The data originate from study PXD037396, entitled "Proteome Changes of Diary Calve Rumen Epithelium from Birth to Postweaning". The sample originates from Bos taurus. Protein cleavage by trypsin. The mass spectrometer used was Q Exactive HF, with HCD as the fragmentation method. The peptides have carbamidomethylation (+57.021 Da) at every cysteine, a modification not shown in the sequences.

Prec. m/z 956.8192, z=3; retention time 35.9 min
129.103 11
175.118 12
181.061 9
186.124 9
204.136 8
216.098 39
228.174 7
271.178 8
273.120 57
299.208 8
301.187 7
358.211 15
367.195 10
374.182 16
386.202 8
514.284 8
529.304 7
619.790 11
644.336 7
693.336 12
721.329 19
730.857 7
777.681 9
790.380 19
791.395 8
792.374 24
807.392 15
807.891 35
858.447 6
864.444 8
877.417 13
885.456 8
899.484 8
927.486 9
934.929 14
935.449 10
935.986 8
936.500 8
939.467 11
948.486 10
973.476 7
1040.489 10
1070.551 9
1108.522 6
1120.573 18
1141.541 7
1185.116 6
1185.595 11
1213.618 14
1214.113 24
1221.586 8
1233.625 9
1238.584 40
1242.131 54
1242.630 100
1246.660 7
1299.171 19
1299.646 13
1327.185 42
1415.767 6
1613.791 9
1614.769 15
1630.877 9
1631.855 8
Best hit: SQGLGGETSTFRPIAKPTYSPASWSSR
Confidence: 99%
Calculated monoisotopic mass: 2867.4202 Da | Mass error: +5.4 ppm | Bond coverage: 14 of 26 | Source protein: Plakophilin-3 (PKP3, Q08DQ0) | Order not fixed by the main ion series: S1-Q2, T8-R12, P13-K16, A22-S26
Ions assigned: y1 175.118; y6 693.336; y7 790.380; y8 877.417; y9 1040.489; y10 1141.541; y11 1238.584; y11²⁺ 619.790; y20²⁺ 1120.573; y21²⁺ 1185.116; y22²⁺ 1213.618; y23²⁺ 1242.131; y25²⁺ 1327.185; b2 216.098; b3 273.120; b4 386.202; b12 1221.586; b16 1630.877; b17²⁺ 864.444; y23-NH3²⁺ 1233.625; a4 358.211; y22²⁺ iso1 1214.113; y23²⁺ iso1 1242.630